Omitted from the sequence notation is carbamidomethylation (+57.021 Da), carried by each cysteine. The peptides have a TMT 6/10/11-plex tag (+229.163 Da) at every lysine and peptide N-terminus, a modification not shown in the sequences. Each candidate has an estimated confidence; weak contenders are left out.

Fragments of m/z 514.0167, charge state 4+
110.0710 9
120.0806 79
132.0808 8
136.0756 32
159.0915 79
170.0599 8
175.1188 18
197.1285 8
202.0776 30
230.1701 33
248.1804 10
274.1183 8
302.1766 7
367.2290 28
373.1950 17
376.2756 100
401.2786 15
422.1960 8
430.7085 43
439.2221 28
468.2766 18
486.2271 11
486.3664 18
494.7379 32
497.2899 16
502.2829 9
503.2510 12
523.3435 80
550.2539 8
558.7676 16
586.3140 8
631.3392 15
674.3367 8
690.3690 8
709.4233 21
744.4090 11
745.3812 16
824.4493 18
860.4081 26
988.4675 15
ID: HTYNDQQIDWFK
Match confidence: very high, 99%
Alternatives: none
Formula: C89[13C]8H139N21[15N]2O26; Calculated monoisotopic mass: 2052.0471 Da; Error: -4.6 ppm; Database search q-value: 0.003; Observed mass: 2052.038 Da; Residues the ladder does not order: none
Peak assignments:
110.0710 → H immonium
120.0806 → F immonium
136.0756 → Y immonium
159.0915 → W immonium
230.1701 → tag ion
367.2290 → b1
373.1950 → b4 2+
376.2756 → y1
422.1960 → b5-NH3 2+
430.7085 → b5 2+
468.2766 → b2
486.2271 → b6-NH3 2+
494.7379 → b6 2+
523.3435 → y2
550.2539 → b7-NH3 2+
558.7676 → b7 2+
631.3392 → b3
709.4233 → y3
745.3812 → b4
824.4493 → y4
860.4081 → b5
988.4675 → b6

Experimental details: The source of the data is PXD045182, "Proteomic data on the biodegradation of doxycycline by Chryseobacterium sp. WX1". Sample organism: Chryseobacterium sp. P567. The digesting enzyme was trypsin. The instrument in this experiment was Orbitrap Exploris 480; ions were fragmented by HCD.